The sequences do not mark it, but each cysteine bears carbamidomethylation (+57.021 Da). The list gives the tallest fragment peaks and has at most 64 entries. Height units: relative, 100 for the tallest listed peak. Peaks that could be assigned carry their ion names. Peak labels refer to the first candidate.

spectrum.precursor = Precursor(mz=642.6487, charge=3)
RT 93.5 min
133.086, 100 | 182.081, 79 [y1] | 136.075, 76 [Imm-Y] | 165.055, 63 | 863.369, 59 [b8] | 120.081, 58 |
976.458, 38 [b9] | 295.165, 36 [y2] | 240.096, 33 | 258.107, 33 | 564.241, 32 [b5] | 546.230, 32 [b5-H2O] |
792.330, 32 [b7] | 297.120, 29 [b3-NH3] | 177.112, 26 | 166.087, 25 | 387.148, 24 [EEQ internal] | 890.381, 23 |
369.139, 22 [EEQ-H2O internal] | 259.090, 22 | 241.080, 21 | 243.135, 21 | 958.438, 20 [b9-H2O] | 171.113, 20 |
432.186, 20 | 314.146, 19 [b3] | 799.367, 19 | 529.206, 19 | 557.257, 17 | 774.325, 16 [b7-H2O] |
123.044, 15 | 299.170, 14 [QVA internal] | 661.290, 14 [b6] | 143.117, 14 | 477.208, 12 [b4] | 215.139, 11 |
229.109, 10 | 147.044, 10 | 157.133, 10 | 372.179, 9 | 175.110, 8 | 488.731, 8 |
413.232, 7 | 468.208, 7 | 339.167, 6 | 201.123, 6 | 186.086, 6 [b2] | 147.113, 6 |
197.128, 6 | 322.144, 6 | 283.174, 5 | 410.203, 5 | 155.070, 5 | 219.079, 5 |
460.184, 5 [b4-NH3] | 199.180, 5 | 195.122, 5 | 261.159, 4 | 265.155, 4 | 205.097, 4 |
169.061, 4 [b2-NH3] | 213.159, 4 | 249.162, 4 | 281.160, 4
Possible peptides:
1) QGQYSPMAIEEQVAVIY (prob. 0.99)
Theoretical neutral mass: 1924.9241 Da | Precursor mass error: +0.1 ppm | Cleavages seen: 10 of 16 | Taxon: Mus musculus | Observed mass: 1924.924 Da | Residues the ladder does not order: Q1-G2, E10-V15

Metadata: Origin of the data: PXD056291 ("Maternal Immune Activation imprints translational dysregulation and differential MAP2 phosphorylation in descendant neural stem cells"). Sample from Mus musculus. Sample conditions: material: neural stem cell line from fetal forebrain. The protein sample was treated with trypsin for digestion. Source instrument: Q Exactive.